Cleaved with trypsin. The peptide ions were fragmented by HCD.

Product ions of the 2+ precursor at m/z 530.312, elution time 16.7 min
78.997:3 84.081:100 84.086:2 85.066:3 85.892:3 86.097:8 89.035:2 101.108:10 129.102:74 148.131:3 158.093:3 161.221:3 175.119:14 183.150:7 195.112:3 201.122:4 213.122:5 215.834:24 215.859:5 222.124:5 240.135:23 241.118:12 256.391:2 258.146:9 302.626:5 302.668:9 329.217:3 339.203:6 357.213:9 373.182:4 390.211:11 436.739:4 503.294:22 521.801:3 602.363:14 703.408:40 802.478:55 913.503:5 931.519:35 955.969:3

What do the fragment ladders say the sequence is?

The precursor ion at m/z 530.312 carries charge 2+, so its neutral mass is 1058.609 Da.

y series read C-terminus first; origin at water plus a proton (19.018):
y1 175.119: +156.101 = R
y3 390.211: +215.092 = maybe N + T, or Q + S; order not shown
y4 503.294: +113.083 = L/I
y5 602.363: +99.069 = V
y6 703.408: +101.045 = T
y7 802.478: +99.070 = V
y8 931.519: +129.041 = E
Interval from the last y ion to the full peptide (MH+): 128.10 = K

b series (read from the N-terminus; start 1.007, a proton):
b2 258.146: +257.139 = maybe E + K, or R + T; order not shown
b3 357.213: +99.067 = V

These singly charged ions give only part of the sequence: KEVTVL<gap 215.092>R. L = Leu or Ile.

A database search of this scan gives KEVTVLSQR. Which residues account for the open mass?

Gap 215.092 -> SQ (215.091)
Whole peptide: calculated 1058.608 Da, measured 1058.609.

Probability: 0.99
Fragment ions:
- 175.119: y1 +R
- 390.211: y3 +SQ
- 503.294: y4 +L
- 602.363: y5 +V
- 703.408: y6 +T
- 802.478: y7 +V
- 931.519: y8 +E
- 258.146: b2 +KE
- 357.213: b3 +V
- 158.093: y1-NH3
- 373.182: y3-NH3
- 913.503: y8-H2O
- 240.135: b2-H2O
- 241.118: b2-NH3
- 339.203: b3-H2O
- 101.108: a1
- 329.217: a3
- 521.801: prec-NH3²⁺
- 201.122: VT internal
- 84.081: K-NH3 immonium
- 86.097: L/I immonium